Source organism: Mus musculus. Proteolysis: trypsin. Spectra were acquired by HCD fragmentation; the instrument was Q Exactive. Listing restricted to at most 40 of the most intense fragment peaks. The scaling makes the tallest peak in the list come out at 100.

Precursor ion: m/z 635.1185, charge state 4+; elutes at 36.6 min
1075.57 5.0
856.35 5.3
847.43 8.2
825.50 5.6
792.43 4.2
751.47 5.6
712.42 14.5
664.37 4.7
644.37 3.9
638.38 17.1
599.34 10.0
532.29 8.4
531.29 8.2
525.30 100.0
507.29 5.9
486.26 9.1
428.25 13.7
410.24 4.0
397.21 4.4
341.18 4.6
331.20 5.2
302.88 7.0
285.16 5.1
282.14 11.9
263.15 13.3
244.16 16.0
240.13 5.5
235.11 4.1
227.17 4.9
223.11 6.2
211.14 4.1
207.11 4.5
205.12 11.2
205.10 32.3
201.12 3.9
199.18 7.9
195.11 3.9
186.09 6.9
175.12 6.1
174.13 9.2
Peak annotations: 244.16 (y2), 331.20 (y3), 428.25 (y4), 525.30 (y5), 263.15 (y5^2), 638.38 (y6), 751.47 (y7), 227.17 (b2), 599.34 (b5), 712.42 (b6), 825.50 (b7), 410.24 (y4-18), 507.29 (y5-18), 199.18 (a2), 195.11 (int. PP), 201.12 (int. LS), 207.11 (int. SF-28), 211.14 (int. LP), 235.11 (int. SF), 282.14 (int. PPS)
Candidate sequences:
#1 ILKEDILSFLEKQTGAILPPSPK: fairly high, 90%
Precursor error: -2.7 ppm
Bond coverage: 10 of 22
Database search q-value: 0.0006
Neutral mass: 2536.445 Da
Residues whose order the peaks leave open: K3-D5, S8-A16, P22-K23